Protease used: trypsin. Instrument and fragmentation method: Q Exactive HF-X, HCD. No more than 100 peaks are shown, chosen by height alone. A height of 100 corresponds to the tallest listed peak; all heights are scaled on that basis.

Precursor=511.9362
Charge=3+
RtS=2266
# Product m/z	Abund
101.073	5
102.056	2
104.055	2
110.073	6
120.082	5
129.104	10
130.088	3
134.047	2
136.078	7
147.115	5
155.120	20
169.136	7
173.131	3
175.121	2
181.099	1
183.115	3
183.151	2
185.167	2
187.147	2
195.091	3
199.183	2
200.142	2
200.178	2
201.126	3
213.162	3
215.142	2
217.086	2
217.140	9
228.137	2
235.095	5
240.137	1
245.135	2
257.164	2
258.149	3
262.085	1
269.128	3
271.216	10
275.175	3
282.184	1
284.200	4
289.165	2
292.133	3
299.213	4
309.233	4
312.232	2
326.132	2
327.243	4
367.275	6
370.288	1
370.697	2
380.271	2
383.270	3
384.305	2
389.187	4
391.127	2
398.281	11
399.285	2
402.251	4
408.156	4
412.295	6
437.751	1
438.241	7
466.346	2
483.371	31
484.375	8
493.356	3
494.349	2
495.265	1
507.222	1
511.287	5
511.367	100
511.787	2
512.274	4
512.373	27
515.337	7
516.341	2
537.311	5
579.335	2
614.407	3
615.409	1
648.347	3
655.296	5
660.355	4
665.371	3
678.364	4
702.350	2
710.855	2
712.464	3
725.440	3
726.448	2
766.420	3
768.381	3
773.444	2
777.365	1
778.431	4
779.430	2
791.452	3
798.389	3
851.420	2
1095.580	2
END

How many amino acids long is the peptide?
Length: 13 residues.

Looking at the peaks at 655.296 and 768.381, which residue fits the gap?
The gap equals 113.085 and corresponds to leucine or isoleucine (L/I), which has a residue mass of 113.084.

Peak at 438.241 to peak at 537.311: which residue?
Observed 99.070, residue mass 99.068, matched to valine (V).

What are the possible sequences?
LMGHSELTQVYQK (0.99)

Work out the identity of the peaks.
129.104 (y1-H2O), 217.140 (a2), 136.078 (imm. Y), 438.241 (y3), 110.073 (imm. H), 147.115 (y1), 537.311 (y4), 655.296 (b6), 101.073 (imm. Q), 130.088 (y1-NH3), 648.347 (y5-NH3), 665.371 (y5), 275.175 (y2), 258.149 (y2-NH3), 766.420 (y6), 768.381 (b7), 104.055 (imm. M), 245.135 (b2), 257.164 (y2-H2O), 710.855 (y12 2+), 102.056 (imm. E), 1095.580 (y9), 326.132 (MGH internal), 702.350 (y12-NH3 2+), 851.420 (b8-H2O)

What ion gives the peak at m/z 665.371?
At m/z 665.371 the ion is y5, which denotes the last 5 residues (QVYQK), charge 1+.

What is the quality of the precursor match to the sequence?
That is an error of +13.7 ppm, since the calculated m/z is 511.9292.